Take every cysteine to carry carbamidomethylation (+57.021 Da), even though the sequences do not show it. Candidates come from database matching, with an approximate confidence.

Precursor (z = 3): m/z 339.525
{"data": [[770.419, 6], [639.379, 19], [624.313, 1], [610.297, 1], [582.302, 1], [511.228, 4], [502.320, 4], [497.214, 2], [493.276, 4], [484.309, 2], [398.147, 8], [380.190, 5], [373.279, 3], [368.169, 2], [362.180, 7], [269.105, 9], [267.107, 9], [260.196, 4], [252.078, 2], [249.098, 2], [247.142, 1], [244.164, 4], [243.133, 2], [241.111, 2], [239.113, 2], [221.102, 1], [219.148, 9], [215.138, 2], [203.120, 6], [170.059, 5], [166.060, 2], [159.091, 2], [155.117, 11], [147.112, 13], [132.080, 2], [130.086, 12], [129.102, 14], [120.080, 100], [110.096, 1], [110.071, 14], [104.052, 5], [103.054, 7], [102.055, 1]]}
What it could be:
#1 FVMHELLK: secure
Modifications: none
Formula: C48H77N11O11S
Intensity explained: 84%
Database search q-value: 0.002
Stretches of unproven order: F1-V2
Interpreted peaks: 102.055: immonium E, 104.052: immonium M, 110.071: immonium H, 120.080: immonium F, 129.102: y1-18, 130.086: y1-17, 147.112: y1, 215.138: int(EL-28), 219.148: a2, 239.113: int(HE-28), 241.111: int(MH-28), 243.133: int(EL), 247.142: b2, 249.098: int(HE-18), 260.196: y2, 267.107: int(HE), 269.105: int(MH), 362.180: int(HEL-18), 373.279: y3, 380.190: int(HEL), 398.147: int(MHE), 484.309: y4-18, 493.276: int(HELL), 497.214: int(VMHE), 502.320: y4, 511.228: int(MHEL), 639.379: y5, 770.419: y6

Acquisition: The digesting enzyme was trypsin. Spectra were acquired on Q Exactive. Where isotope peaks gave a fragment's charge, it was converted to its singly charged m/z.